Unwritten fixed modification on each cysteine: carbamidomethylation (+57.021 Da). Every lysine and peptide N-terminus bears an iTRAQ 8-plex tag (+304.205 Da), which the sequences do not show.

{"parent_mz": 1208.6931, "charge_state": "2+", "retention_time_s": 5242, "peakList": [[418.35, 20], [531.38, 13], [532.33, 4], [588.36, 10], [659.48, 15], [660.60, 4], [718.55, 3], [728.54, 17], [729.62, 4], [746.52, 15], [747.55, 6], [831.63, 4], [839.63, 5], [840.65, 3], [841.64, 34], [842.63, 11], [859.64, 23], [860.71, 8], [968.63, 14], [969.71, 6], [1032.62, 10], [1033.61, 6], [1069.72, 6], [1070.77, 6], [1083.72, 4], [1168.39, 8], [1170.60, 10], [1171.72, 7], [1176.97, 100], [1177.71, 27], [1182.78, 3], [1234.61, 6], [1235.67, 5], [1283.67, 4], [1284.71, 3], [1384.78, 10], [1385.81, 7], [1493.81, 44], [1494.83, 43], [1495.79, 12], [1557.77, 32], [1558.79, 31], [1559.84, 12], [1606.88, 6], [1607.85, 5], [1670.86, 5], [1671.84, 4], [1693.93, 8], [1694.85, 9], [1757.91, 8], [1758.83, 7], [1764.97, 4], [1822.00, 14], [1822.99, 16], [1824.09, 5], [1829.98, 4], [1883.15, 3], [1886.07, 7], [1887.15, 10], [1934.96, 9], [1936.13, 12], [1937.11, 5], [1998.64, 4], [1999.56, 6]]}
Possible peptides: {"LLGASLPLLSDEQLQLVM(ox)R": "99%"}
Calculated mass: 2415.3714 Da; Matched intensity: 45%; Backbone bonds with an ion: 10 of 18; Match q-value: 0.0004
Peak annotations:
841.64: b6-H2O
1557.77: y13
1558.79: y13 isotope
859.64: b6
418.35: b1
728.54: b5-H2O
659.48: b4
746.52: b5
531.38: b2
842.63: b6-H2O isotope
1384.78: b11
1032.62: y8
588.36: b3
860.71: b6 isotope
1757.91: y15
1385.81: b11 isotope
1886.07: y17
1758.83: y15 isotope
1069.72: b8
747.55: b5 isotope
1033.61: y8 isotope
1234.61: y10
1070.77: b8 isotope
1670.86: y14
1235.67: y10 isotope
1671.84: y14 isotope
660.60: b4 isotope
831.63: a6
729.62: b5-H2O isotope
532.33: b2 isotope
718.55: a5
1182.78: b9
1883.15: b15

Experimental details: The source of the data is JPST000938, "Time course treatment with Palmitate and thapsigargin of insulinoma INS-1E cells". The material is from Rattus rattus. Recorded for this sample: material: INS-1E insulinoma cells; strain: INS-1E. The proteins had been digested by trypsin. Mass spectrometer: LTQ Orbitrap Velos. Fragmentation method: CID. Fragments were measured at unit resolution, so match them within 0.5 m/z.